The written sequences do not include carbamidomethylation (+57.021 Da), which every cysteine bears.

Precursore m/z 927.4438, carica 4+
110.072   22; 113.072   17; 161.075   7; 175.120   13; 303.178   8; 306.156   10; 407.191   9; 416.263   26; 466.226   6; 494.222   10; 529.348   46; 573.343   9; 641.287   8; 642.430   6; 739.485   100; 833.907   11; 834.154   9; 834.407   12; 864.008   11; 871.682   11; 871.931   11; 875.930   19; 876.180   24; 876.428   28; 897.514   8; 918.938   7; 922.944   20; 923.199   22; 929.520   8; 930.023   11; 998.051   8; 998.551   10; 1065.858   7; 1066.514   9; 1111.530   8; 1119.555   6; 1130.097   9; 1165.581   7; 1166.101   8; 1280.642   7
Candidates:
  M[Oxidation]PAHFSDSAQTEACYHMLSRPQPPPDPLLLQR 85%
  something else 15%
PTMs: oxidation on M1
Theoretical neutral mass: 3705.7490 Da
Intensity explained: 58%
Bonds covered: 10 of 31
Taxon: Homo sapiens
Measured neutral mass: 3705.746 Da
Residues whose order the peaks leave open: M1-Y15, L18-Q22, P23-D26
Matched peaks:
110.072   22 [imm(H)]; 113.072   17 [?]; 161.075   7 [?]; 175.120   13 [y1]; 303.178   8 [y2]; 306.156   10 [PAH internal]; 407.191   9 [PPPD internal]; 416.263   26 [y3]; 466.226   6 [?]; 494.222   10 [?]; 529.348   46 [y4]; 573.343   9 [y10++]; 641.287   8 [?]; 642.430   6 [y5]; 739.485   100 [y6]; 833.907   11 [?]; 834.154   9 [?]; 834.407   12 [?]; 864.008   11 [y15++]; 871.682   11 [?]; 871.931   11 [?]; 875.930   19 [?]; 876.180   24 [?]; 876.428   28 [?]; 897.514   8 [?]; 918.938   7 [?]; 922.944   20 [prec-H2O++++]; 923.199   22 [prec-NH3++++]; 929.520   8 [y16++]; 930.023   11 [y16++ isotope]; 998.051   8 [y17++]; 998.551   10 [y17++ isotope]; 1065.858   7 [?]; 1066.514   9 [?]; 1111.530   8 [?]; 1119.555   6 [?]; 1130.097   9 [?]; 1165.581   7 [?]; 1166.101   8 [?]; 1280.642   7 [?]

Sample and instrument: Sample from Homo sapiens. Spectra were acquired by HCD fragmentation.